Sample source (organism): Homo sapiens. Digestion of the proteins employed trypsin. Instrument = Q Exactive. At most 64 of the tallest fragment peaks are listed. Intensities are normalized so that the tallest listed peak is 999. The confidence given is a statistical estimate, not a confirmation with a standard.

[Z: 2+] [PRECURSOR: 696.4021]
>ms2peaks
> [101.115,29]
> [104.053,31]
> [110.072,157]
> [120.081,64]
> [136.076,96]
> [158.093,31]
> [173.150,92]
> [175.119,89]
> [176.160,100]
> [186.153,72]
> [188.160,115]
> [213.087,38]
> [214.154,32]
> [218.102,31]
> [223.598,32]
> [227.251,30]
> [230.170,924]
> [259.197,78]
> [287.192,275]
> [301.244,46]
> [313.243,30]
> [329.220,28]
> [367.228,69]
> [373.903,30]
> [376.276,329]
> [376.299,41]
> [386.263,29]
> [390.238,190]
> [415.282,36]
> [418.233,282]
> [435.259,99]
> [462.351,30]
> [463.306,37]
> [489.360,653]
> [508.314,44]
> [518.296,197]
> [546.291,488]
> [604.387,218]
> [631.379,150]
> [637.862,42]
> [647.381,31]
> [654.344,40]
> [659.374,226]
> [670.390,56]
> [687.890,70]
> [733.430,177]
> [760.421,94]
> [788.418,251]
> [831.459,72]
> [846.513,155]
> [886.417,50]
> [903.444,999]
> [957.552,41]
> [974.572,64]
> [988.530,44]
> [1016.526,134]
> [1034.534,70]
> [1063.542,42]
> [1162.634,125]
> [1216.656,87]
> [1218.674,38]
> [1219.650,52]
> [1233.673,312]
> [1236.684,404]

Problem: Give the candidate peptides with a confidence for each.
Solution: [+229.1629]-GMQLEDLK[+229.1629] (very strong)

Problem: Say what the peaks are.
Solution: 104.053 -> immonium M; 230.170 -> intact tag; 259.197 -> a1; 287.192 -> b1; 376.276 -> y1; 390.238 -> a2; 418.233 -> b2; 489.360 -> y2; 518.296 -> a3; 546.291 -> b3; 604.387 -> y3; 631.379 -> a4; 659.374 -> b4; 687.890 -> p-NH3++; 733.430 -> y4; 760.421 -> a5; 788.418 -> b5; 846.513 -> y5; 886.417 -> b6-NH3; 903.444 -> b6; 957.552 -> y6-NH3; 974.572 -> y6; 988.530 -> a7; 1016.526 -> b7